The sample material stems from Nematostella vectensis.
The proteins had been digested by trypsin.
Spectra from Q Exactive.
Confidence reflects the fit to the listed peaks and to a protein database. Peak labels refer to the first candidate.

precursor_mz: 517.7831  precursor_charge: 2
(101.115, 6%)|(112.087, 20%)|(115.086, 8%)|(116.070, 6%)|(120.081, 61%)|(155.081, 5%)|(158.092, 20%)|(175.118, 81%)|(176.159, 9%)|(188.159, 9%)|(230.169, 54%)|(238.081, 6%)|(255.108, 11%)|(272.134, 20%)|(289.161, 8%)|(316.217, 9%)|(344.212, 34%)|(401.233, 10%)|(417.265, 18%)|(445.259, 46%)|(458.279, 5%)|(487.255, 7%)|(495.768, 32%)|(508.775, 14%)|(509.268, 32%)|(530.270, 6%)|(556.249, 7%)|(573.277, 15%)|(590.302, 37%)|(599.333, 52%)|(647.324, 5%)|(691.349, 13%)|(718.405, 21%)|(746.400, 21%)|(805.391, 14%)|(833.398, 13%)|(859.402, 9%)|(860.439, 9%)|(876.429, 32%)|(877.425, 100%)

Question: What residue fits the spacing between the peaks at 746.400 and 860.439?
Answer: The gap comes to 114.039. The residue that fits is asparagine (N), residue mass 114.043.

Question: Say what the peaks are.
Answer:
  175.118 y1
  289.161 y2
  590.302 y5
  691.349 y6
  344.212 b1
  445.259 b2
  599.333 b4
  746.400 b5
  860.439 b6
  158.092 y1-NH3
  272.134 y2-NH3
  573.277 y5-NH3
  316.217 a1
  417.265 a2
  718.405 a5
  508.775 prec-H2O²⁺
  509.268 prec-NH3²⁺
  155.081 int(PG)
  112.087 imm. R-NH3
  120.081 imm. F
  230.169 cleaved tag

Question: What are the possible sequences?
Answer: (tmt)-NTPGFNR, very likely, 95%

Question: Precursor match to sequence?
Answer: Using the theoretical m/z of 517.7827, one obtains an error of +0.8 ppm.

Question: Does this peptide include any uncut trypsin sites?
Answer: No missed sites.

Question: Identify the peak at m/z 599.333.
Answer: The ion b4 accounts for m/z 599.333: the first 4 residues (NTPG), charge 1+.